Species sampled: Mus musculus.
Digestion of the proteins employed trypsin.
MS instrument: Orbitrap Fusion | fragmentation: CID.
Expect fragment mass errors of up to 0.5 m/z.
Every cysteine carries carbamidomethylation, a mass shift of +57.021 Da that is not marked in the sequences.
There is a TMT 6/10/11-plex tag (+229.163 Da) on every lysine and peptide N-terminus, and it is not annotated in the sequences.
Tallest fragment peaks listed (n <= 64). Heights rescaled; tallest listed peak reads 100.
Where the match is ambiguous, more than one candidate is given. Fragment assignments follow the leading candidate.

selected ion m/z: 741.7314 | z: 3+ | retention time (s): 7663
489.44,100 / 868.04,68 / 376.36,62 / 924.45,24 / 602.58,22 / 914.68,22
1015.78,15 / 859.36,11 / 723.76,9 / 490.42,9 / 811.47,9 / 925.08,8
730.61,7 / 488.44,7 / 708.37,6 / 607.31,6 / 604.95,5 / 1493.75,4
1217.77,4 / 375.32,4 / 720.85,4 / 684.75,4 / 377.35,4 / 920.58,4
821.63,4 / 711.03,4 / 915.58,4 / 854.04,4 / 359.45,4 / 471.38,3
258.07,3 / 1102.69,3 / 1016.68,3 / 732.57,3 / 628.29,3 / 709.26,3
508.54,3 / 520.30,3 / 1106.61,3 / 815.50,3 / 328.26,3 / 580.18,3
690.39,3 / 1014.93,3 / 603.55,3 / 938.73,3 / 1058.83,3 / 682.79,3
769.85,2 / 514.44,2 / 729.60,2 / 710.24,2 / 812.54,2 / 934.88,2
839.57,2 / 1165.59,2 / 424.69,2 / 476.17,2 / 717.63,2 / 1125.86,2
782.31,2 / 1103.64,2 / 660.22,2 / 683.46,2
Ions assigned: [(376.36, "y1 +K"), (489.44, "y2 +I"), (602.58, "y3 +I"), (730.61, "y4 +Q"), (604.95, "y8 2+"), (815.50, "b5"), (914.68, "b6 +V"), (1015.78, "b7 +T"), (508.54, "b7 2+"), (1102.69, "b8 +S"), (1217.77, "b9 +N(deam)"), (1493.75, "b11 +M(ox)E"), (868.04, "b13 2+ +QI"), (924.45, "b14 2+ +I"), (859.36, "b13-H2O 2+"), (377.35, "y1 iso1"), (490.42, "y2 iso1"), (603.55, "y3 iso1"), (1016.68, "b7 iso1"), (1103.64, "b8 iso1")]
Proposed peptide: LELDDVTSN(deam)M(ox)EQIIK - 95%
Mods: deamidation on N9 and oxidation on M10 | Chemical formula: C90[13C]8H165N19[15N]2O34S | Calculated monoisotopic mass: 2222.1758 Da | Error: -1.5 ppm | Cleavages seen: 9 of 14 | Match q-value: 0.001